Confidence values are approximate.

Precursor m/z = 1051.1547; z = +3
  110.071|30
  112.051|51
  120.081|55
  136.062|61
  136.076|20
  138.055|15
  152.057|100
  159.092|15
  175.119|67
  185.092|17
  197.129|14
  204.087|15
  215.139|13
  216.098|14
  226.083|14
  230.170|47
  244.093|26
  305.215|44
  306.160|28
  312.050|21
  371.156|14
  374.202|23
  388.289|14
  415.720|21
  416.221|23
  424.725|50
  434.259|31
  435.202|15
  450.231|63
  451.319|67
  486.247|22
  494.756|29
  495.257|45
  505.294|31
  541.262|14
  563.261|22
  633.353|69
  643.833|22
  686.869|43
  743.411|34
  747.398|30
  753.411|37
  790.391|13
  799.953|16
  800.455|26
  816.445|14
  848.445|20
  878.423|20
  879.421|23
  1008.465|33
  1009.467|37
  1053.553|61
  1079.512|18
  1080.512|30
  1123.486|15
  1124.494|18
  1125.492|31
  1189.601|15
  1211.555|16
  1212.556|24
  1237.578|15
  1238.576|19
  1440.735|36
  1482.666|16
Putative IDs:
- [TMTpro]-EAQNTC[Carbamidomethyl]AMLTTFNEIDMSNIQEMR | 0.99
PTMs: a TMTpro tag on the N-terminus and carbamidomethylation on C6 | Formula: C123[13C]7H212N34[15N]2O46S4 | Share of listed intensity explained: 25% | Protein: Dihydrolipoyllysine-residue succinyltransferase component of 2-oxoglutarate dehydrogenase complex, mitochondrial (DLST, P36957) | Taxon: Homo sapiens | Precursor neutral mass: 3150.442 Da
Marked peaks:
633.353	b3
175.119	y1
120.081	imm F
305.215	tag ion
505.294	b2
434.259	b1
747.398	b4
306.160	y2
563.261	y4
848.445	b5
1124.494	y9 M+1
1079.512	b7
1123.486	y9
435.202	y3
790.391	y6

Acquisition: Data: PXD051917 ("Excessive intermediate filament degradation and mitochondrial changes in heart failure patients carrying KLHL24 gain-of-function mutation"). Sample source (organism): Homo sapiens. Proteolysis was carried out with trypsin. The instrument in this experiment was Orbitrap Exploris 480; ions were fragmented by HCD.